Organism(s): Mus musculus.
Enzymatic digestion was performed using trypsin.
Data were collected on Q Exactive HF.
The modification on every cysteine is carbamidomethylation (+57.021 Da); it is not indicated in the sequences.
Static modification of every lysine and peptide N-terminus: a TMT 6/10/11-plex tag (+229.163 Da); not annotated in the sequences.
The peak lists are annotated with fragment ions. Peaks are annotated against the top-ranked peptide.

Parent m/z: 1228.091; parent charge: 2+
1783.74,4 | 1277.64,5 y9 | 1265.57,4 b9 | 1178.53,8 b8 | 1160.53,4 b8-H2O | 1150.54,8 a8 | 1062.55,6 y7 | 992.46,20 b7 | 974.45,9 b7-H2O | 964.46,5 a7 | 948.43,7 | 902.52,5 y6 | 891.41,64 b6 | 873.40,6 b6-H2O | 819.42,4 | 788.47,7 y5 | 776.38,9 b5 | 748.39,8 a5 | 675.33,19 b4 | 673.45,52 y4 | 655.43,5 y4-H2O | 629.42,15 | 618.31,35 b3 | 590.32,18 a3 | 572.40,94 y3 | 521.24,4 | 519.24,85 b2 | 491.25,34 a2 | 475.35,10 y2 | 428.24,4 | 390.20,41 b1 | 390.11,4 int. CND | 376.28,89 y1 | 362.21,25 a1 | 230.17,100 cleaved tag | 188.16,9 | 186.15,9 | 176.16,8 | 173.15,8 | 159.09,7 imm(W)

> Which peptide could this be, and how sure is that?
#1 CEVGTDTWSQCNDTPVK (0.99)

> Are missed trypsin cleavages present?
The peptide contains none.